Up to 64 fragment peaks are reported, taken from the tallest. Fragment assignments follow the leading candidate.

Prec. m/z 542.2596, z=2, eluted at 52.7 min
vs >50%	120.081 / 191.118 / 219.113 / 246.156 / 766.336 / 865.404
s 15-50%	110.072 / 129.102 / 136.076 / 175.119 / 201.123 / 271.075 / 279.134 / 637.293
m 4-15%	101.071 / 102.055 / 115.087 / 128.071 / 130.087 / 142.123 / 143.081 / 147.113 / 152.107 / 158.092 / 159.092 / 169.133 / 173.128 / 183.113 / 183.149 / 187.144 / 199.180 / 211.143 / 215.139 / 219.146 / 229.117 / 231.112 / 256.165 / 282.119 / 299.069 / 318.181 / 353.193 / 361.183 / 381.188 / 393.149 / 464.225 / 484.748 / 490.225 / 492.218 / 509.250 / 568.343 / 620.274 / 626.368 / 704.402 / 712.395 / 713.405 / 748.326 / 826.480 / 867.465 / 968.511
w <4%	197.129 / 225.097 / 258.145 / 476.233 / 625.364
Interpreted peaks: 175.119 is y1 +R, 246.156 is y2 +A, 361.183 is y3 +D, 490.225 is y4 +E, 637.293 is y5 +F, 766.336 is y6 +E, 865.404 is y7 +V, 219.113 is b2 +AF, 318.181 is b3 +V, 158.092 is y1-NH3, 748.326 is y6-H2O, 191.118 is a2, 201.123 is VE-CO internal, 229.117 is VE internal, 102.055 is imm E, 120.081 is imm F
Interpretation: AFVEFEDAR - 0.99
Modifications: none | Theoretical neutral mass: 1082.5033 Da | Error: +1.3 ppm | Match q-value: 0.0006 | Protein match: LD40489p (SF2, Q9V3W7) | Residues: 47-55 | Neutral mass: 1082.505 Da | Termini: one end was not made by the enzyme | Stretches of unproven order: A1-F2

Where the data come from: The biological material was derived from Drosophila melanogaster. Cleavage enzyme: trypsin. Instrument: Q Exactive; fragmentation: HCD.